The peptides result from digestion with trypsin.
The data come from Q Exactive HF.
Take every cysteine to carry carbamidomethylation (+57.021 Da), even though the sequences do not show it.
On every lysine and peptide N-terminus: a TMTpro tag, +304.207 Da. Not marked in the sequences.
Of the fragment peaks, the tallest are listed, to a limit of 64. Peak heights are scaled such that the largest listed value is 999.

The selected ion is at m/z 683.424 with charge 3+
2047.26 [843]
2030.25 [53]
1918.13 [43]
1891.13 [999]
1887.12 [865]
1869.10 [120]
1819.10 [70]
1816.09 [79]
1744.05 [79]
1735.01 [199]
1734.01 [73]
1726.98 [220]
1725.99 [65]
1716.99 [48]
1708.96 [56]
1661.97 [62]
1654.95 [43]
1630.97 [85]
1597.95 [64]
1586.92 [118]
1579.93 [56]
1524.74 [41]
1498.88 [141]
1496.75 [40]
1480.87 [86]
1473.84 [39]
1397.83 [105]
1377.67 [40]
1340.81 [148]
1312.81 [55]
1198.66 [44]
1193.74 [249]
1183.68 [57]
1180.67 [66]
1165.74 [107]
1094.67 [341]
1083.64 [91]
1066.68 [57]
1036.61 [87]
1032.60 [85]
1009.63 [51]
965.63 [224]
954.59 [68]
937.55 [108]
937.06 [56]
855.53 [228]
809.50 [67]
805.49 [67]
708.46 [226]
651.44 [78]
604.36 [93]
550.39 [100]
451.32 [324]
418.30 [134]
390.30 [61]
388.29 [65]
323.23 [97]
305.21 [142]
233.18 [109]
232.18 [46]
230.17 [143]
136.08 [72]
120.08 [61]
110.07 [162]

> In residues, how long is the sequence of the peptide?
10 residues in total.

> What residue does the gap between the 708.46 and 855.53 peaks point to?
Taking the difference yields 147.07, in agreement with phenylalanine (F), residue mass 147.07.

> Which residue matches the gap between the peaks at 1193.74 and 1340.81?
Taking the difference yields 147.07, in agreement with phenylalanine (F), residue mass 147.07.

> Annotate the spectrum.
Imm-F (120.08) | whole tag (305.21) | a1+ (390.30) | b1+ (418.30) | y1+ (451.32) | y2+ (550.39) | y3+ (651.44) | y4+ (708.46) | y5+ (855.53) | y6+ (954.59) | b3+ (965.63) | a4+ (1066.68) | y7+ (1083.64) | b4+ (1094.67) | a5+ (1165.74) | b5+ (1193.74) | y8+ (1198.66) | a6+ (1312.81) | b6+ (1340.81) | b7+ (1397.83) | b8-H2O+ (1480.87) | b8+ (1498.88) | b9-H2O+ (1579.93) | b9+ (1597.95) | y9+ (1630.97)

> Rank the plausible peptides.
IKDEVFGTVK
Match confidence: 0.99

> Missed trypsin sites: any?
1, C-terminal to K2.

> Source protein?
Twinfilin-1 (Twf1, Q5RJR2), residues 117 to 126.

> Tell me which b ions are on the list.
b1, b3, b4, b5, b6, b7, b8 and b9.